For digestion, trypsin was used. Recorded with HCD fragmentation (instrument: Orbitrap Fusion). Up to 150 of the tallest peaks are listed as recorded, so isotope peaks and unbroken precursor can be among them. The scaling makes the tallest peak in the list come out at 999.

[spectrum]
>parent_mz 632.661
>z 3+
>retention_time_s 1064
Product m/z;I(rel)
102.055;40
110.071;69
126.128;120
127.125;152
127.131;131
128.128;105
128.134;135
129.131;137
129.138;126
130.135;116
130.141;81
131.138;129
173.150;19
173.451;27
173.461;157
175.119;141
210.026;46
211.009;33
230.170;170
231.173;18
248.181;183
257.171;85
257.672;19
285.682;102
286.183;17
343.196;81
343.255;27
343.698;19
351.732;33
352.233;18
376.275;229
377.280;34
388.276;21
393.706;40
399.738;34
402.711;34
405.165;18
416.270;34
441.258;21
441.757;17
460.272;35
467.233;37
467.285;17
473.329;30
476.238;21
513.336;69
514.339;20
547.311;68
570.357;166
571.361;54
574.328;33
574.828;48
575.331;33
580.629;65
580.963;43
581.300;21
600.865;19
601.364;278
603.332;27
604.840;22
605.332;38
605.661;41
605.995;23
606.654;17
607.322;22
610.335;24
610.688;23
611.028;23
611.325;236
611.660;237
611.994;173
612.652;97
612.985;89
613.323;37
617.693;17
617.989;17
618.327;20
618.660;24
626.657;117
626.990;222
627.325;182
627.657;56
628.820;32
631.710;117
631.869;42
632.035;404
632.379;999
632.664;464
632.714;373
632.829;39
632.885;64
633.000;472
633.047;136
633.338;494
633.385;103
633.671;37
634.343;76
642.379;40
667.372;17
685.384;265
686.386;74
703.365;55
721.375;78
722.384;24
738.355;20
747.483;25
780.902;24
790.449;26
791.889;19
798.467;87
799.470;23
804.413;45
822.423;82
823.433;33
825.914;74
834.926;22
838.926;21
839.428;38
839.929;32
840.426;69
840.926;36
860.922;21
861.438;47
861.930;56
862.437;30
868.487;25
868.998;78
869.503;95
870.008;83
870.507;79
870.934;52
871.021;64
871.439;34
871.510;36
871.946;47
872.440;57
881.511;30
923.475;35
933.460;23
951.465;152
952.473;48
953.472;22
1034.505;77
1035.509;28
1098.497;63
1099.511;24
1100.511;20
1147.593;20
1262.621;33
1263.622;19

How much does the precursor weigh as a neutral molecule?
It comes to 1894.961 Da, via (m/z − 1.00728) × 3.

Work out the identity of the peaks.
y_1 +K[TMT6plex] 376.275 | y_2 +H 513.336 | y_2 2+ 257.171 | y_3 +G 570.357 | y_3 2+ 285.682 | y_4 +N[Deamidated] 685.384 | y_4 2+ 343.196 | y_5 +I 798.467 | y_5 2+ 399.738 | y_9 1262.621 | b_2 +[TMT6plex]-SV 416.270 | b_3 +M 547.311 | b_5 +SS 721.375 | b_6 +T 822.423 | b_7 +E 951.465 | b_8 +M[Oxidation] 1098.497 | y_4-H2O 667.372 | b_5-H2O 703.365 | b_6-H2O 804.413 | b_7-H2O 933.460 | b_8-CH4SO 1034.505 | b_9-CH4SO 1147.593 | a_2 388.276 | a_7 923.475 | precursor-CH4SO 3+ 611.325 | precursor-H2O 3+ 626.657 | imm E 102.055 | imm H 110.071 | whole tag 230.170 | reporter 126.128 | reporter 127.125 | reporter 127.131 | reporter 128.128 | reporter 128.134 | reporter 129.131 | reporter 129.138 | reporter 130.135 | reporter 130.141 | reporter 131.138 | whole tag 13C 231.173 | y_2 2+ 13C 257.672 | y_3 2+ 13C 286.183 | y_4 2+ 13C 343.698 | y_1 13C 377.280 | y_2 13C 514.339 | y_3 13C 571.361 | precursor-CH4SO 3+ 13C 611.660 | precursor-CH4SO 3+ 13C2 611.994 | precursor-H2O 3+ 13C 626.990 | precursor-H2O 3+ 13C2 627.325 | precursor-H2O 3+ 13C3 627.657 | y_4 13C 686.386 | b_5 13C 722.384 | y_5 13C 799.470 | b_6 13C 823.433 | b_7 13C 952.473 | b_7 13C2 953.472 | b_8-CH4SO 13C 1035.509 | y_9 13C 1263.622

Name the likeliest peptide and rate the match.
1) [TMT6plex]-SVMSSTEM[Oxidation]IN[Deamidated]GHK[TMT6plex], 0.99

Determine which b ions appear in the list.
b2, b3, b5, b6, b7 and b8.

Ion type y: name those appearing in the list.
y1, y2, y3, y4, y5 and y9.

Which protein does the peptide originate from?
DnaJ homolog subfamily B member 8 (DNAJB8, Q8NHS0), residues 181 to 193.